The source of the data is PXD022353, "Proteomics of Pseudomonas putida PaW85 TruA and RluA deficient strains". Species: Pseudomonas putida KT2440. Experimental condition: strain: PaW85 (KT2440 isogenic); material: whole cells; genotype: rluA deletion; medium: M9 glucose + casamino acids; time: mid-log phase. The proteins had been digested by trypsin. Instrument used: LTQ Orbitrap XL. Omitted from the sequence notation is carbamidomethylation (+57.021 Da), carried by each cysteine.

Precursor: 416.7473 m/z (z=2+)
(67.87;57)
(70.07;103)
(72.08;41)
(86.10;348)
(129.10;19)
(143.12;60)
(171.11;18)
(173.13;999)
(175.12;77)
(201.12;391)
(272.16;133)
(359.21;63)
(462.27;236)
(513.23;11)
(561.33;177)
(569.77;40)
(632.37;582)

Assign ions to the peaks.
imm. V 72.08; imm. L/I 86.10; int AV-CO 143.12; int AV 171.11; a2 173.13; y1 175.12; b2 201.12; b3 272.16; y4 462.27; y5 561.33; y6 632.37

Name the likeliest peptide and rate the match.
SLAVTSVR (prob. 99%)

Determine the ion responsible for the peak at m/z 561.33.
The peak at m/z 561.33 is assigned to y5, which represents the last 5 residues (VTSVR), charge 1+.

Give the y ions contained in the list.
y1, y4, y5 and y6.